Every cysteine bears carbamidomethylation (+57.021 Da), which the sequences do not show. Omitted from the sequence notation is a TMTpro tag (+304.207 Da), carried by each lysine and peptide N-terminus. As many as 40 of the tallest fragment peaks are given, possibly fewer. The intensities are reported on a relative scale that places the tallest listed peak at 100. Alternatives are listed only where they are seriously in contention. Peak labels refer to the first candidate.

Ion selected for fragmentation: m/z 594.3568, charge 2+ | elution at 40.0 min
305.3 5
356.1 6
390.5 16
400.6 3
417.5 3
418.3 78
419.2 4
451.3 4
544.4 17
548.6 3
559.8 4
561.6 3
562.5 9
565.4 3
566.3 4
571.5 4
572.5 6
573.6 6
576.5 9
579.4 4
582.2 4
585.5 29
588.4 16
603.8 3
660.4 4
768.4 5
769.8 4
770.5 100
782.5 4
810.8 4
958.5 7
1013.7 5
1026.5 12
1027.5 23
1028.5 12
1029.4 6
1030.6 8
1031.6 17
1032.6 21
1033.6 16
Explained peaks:
- 770.5: y8
- 418.3: b1 +L
- 572.5: b3 +PG
- 768.4: b5 +PV
- 1013.7: b8 +SSA
- 390.5: a1
- 544.4: a3
- 585.5: p-18(2+)
- 419.2: b1 M+1
Best hit: LPGPVSSAR
Chance of being right: 80%
Next best: LPGPGSSLR (confidence 10%)

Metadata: Sample origin: Homo sapiens. Sample details: material: cultured cells; health: pancreatic ductal adenocarcinoma (KRAS mutant); extract: total peptides (global proteome); multiplexed conditions: SCH772984 1 uM vs vehicle (DMSO), 1 h and 24 h; fraction: 8. enzyme=trypsin. Note that the data were acquired on Orbitrap Fusion Lumos with CID fragmentation. Fragment m/z values are accurate only to about 0.5.